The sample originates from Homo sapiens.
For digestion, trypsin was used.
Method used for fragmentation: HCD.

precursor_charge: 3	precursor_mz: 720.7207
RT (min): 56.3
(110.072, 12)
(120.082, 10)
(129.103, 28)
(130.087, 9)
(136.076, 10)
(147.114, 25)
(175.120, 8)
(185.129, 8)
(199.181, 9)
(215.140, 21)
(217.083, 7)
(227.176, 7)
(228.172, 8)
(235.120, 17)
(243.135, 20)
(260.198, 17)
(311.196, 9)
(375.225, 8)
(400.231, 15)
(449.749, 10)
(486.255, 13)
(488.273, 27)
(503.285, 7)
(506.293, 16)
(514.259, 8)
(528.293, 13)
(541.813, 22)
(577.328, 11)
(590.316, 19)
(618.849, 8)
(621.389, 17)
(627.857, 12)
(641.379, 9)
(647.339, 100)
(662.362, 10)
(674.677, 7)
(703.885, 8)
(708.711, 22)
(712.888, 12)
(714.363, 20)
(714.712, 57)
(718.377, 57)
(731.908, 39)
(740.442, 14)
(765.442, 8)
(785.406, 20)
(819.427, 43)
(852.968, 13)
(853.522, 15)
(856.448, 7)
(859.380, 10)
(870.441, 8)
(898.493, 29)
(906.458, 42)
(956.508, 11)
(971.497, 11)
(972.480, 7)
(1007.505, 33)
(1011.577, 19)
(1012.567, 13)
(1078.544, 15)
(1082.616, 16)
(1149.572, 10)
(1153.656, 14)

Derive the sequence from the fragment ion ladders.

In neutral form, the 3+ precursor at m/z 720.7207 has a mass of 2159.140 Da.

y ladder (C-terminus first), start = water + proton (19.018):
y1 147.114: +128.096 = K
y2 260.198: +113.084 = L/I
y3 375.225: +115.027 = D
y4 503.285: +128.060 = Q
y5 590.316: +87.031 = S
y6 647.339: +57.023 = G
y7 718.377: +71.038 = A
y8 819.427: +101.050 = T
y9 906.458: +87.031 = S
y10 1007.505: +101.047 = T
y11 1078.544: +71.039 = A
y12 1149.572: +71.028 = A
From the last y ion up to MH+: 1010.58 = a stretch of undetermined residues

b-ion ladder, read starting at the N-terminus, from a single proton (1.007):
b2 228.172: +227.165 = a gap that could be K + V
b? 785.406: +557.234 = a stretch of undetermined residues
b? 898.493: +113.087 = L/I
b? 1011.577: +113.084 = L/I
b? 1082.616: +71.039 = A
b? 1153.656: +71.040 = A

Together the steps give [227.165 Da][557.234 Da]LLAATSTAGSQDLK, with each open stretch written as its mass. L = Leu or Ile.

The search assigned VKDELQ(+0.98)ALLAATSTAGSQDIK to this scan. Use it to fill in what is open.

227.165 Da is VK, whose residues add up to 227.163.
557.234 Da is DELQ(+0.98)A, whose residues add up to 557.233.
Total: 2159.132 Da calculated, 2159.140 Da from the precursor.

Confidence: very strong
Labelled peaks: 129.10 = y1-H2O, 130.09 = y1-NH3, 147.11 = y1, 185.13 = int AL, 199.18 = int LL-CO, 215.14 = int EL-CO, 227.18 = int LL, 228.17 = b2, 243.14 = int EL, 260.20 = y2, 375.23 = y3, 449.75 = b8^2, 486.26 = y4-NH3, 503.29 = y4, 506.29 = b9^2, 541.81 = b10^2, 577.33 = b11^2, 590.32 = y5, 618.85 = b12-H2O^2, 627.86 = b12^2, 647.34 = y6, 662.36 = b13-H2O^2, 712.89 = b14-H2O^2, 714.71 = prec-H2O^3, 718.38 = y7, 785.41 = b7, 819.43 = y8, 898.49 = b8, 906.46 = y9, 1007.51 = y10, 1011.58 = b9, 1078.54 = y11, 1082.62 = b10, 1149.57 = y12, 1153.66 = b11